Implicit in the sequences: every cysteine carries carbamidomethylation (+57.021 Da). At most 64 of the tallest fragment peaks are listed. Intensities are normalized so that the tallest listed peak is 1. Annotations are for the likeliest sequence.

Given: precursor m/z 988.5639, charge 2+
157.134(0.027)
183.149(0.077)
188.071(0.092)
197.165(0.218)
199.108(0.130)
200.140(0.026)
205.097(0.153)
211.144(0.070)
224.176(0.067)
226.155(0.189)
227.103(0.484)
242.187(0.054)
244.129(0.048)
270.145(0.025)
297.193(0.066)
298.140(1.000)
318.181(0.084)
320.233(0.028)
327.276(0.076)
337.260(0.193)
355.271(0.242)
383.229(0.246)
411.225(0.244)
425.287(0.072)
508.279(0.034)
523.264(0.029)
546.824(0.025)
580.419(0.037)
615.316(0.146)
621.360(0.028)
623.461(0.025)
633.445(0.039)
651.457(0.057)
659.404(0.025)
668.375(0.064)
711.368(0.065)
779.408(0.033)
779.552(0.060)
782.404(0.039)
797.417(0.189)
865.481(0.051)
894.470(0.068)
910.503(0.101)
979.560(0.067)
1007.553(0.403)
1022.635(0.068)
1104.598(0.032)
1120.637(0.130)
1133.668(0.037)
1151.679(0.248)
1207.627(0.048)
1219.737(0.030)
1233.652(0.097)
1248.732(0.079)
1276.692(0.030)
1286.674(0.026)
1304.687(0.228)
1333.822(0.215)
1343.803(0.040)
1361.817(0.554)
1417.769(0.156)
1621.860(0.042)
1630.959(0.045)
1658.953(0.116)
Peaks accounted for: y1 at 205.097, y2 at 318.181, y5 at 615.316, y15 at 1621.860, b2 at 242.187, b3 at 355.271, b5 at 580.419, b6 at 651.457, b7 at 779.552, b10 at 1022.635, b11 at 1151.679, b12 at 1248.732, b13 at 1361.817, b16 at 1658.953, b2-H2O at 224.176, b3-H2O at 337.260, b6-H2O at 633.445, b11-H2O at 1133.668, b13-H2O at 1343.803, a3 at 327.276, a6 at 623.461, a13 at 1333.822, a16 at 1630.959, precursor-H2O++ at 979.560, internal-PKA at 297.193, internal-PEA at 298.140, internal-LPEA at 411.225, internal-PKAK at 425.287, internal-PLPEA at 508.279, internal-PLPEAI at 621.360
Potential peptides:
- KLLPKAKGGEEPLPEAIW: 0.99
Modified residues: none
Error: -0.5 ppm
Share of listed intensity explained: 54%
Cleavages seen: 11 of 17
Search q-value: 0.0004
Source protein: Probable citrate synthase, mitochondrial (cts-1, P34575)
Position in protein: 105-122
Organism: Caenorhabditis elegans
Cleavage: one end was not made by the enzyme
Order taken from the database: K1-L2, P4-K5, G8-E10, P14-A16

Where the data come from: Organism of origin: Caenorhabditis elegans. The sample: strain: syp-4::ha(ie29); gfp::cosa-1(meIs8); genotype: HA-tagged SYP-4, GFP-tagged COSA-1; material: meiotic nuclei from germline; time: young adult (48 hours after L1); medium: peptone-enriched nematode growth medium with E. coli OP50; treatment: bait: anti-HA antibody (SYP-4::HA); extract: anti-HA immunoprecipitation, in-gel digestion. Digestion enzyme: chymotrypsin.